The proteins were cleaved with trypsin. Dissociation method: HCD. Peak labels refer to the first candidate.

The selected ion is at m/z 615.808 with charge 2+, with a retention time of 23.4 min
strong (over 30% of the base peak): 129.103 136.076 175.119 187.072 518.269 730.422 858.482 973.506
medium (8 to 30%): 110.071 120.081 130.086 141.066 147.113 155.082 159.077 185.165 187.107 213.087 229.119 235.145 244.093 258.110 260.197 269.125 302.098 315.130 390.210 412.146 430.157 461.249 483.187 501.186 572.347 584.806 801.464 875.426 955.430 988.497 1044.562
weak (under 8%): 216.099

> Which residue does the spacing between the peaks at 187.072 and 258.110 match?
The gap amounts to 71.038; the matching residue is alanine (A) at residue mass 71.037.

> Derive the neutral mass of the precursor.
M = (m/z − 1.00728) × 2 = 1229.601 Da.

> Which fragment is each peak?
518.269 -> y6 | 730.422 -> y8 | 858.482 -> y10 | 187.072 -> b2 | 175.119 -> y1 | 973.506 -> y11 | 244.093 -> internal ADG | 315.130 -> internal ADGA | 801.464 -> y9 | 159.077 -> a2 | 430.157 -> b5 | 258.110 -> b3 | 412.146 -> b5-H2O | 461.249 -> y5 | 390.210 -> y4 | 483.187 -> b6-H2O | 1044.562 -> y12 | 302.098 -> internal DAD | 216.099 -> internal GAS

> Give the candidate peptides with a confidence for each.
ADADGAIVGASGAR
ID confidence: 99%
Lower-ranked matches: none found